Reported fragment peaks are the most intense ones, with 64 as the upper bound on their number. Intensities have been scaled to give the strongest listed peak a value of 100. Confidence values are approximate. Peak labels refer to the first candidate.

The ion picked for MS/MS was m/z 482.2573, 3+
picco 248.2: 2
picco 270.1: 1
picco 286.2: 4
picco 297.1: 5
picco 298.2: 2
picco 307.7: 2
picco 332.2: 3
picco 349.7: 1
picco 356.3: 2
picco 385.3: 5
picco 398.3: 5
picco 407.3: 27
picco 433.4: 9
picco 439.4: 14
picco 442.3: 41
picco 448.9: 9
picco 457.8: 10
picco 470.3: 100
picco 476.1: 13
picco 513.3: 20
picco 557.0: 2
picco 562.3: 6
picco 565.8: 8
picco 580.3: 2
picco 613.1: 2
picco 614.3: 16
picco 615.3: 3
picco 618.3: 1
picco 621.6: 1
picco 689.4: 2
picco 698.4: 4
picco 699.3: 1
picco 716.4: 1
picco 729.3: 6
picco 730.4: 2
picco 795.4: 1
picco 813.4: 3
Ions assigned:
* 286.2 = y2 +TR(+10)
* 385.3 = y3 +V
* 442.3 = y4 +G
* 513.3 = y5 +A
* 614.3 = y6 +T
* 307.7 = y6++
* 729.3 = y7 +D
* 433.4 = y8++ +K(+8)
* 332.2 = y9+++ +E
* 565.8 = y10++ +K(+8)
* 439.4 = y12+++ +GQ
* 716.4 = b6
* 297.1 = b3-H2O
* 562.3 = b5-H2O
* 698.4 = b6-H2O
* 813.4 = b7-H2O
* 407.3 = b7-H2O++
* 457.8 = b8-H2O++
* 615.3 = y6 iso1
* 730.4 = y7 iso1
Putative IDs:
1. EGQK(+8)EK(+8)DTAGVTR(+10) (0.99)
Modifications: a heavy SILAC label on K4, a heavy SILAC label on K6 and a heavy SILAC label on R13; Formula: C39[13C]18H99N11[15N]8O23; Calculated mass: 1443.7528 Da; Error: -1.9 ppm; Explained intensity: 56%; Cleavages seen: 10 of 12; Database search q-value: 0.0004; Source protein: Protein phosphatase 1 regulatory subunit 12A (PPP1R12A, O14974); Position in protein: 457-469; Measured neutral mass: 1443.750 Da; Stretches of unproven order: G2-Q3, T12-R13

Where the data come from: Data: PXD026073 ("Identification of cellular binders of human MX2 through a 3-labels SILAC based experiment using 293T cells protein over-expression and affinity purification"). Sample origin: Homo sapiens. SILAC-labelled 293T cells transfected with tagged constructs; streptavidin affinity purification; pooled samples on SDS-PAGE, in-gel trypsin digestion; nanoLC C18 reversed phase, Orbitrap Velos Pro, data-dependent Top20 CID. The sample: strain: 293T; material: cell lysate; extract: streptavidin affinity purification. Protease used: trypsin. The mass spectrometer was LTQ Orbitrap Velos. Fragment m/z values are accurate only to about 0.5.